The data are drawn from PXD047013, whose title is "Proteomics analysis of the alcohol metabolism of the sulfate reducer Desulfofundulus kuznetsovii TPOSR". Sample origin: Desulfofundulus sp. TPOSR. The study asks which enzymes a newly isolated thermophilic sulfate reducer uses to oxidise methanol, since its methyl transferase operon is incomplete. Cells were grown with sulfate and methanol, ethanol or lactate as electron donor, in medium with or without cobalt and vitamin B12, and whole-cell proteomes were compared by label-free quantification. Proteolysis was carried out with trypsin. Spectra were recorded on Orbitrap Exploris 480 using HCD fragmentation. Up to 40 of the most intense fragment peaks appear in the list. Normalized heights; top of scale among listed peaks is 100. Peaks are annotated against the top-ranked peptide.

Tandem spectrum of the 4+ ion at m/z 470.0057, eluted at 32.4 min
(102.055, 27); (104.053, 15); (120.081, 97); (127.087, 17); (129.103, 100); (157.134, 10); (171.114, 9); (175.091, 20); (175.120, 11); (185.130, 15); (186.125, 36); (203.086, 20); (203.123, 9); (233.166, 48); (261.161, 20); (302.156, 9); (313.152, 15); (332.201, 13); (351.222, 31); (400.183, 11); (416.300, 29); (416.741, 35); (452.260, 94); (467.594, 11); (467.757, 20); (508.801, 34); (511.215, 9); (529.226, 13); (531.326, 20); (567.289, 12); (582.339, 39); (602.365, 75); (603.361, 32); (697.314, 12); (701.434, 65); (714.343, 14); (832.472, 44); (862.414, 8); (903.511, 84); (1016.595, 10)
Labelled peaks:
120.081 immonium F
452.260 y8^2+
903.511 y8
602.365 y5
701.434 y6
233.166 internal FI-28
832.472 y7
582.339 y10^2+
186.125 b2
416.741 y7^2+
508.801 y9^2+
351.222 y6^2+
416.300 y3
102.055 immonium E
203.086 internal AM
531.326 y4
261.161 internal FI
175.091 internal AM-28
104.053 immonium M
313.152 internal PTN
185.130 internal IA
714.343 b7
529.226 internal PTNSE
332.201 internal FIA
567.289 b6-18
697.314 b7-17
400.183 internal PTNS
175.120 y1
157.134 internal IA-28
1016.595 y9
302.156 internal AMV
171.114 internal VA
Peptide: GKPTNSEFIAMVADKLR
Conf.: 99%
PTMs: none
Elemental formula: C82H137N23O25S
Precursor mass error: +3.2 ppm
Bond coverage: 10 of 16
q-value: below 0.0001
Measured neutral mass: 1875.994 Da
Stretches of unproven order: G1-K2, P3-E7, K15-L16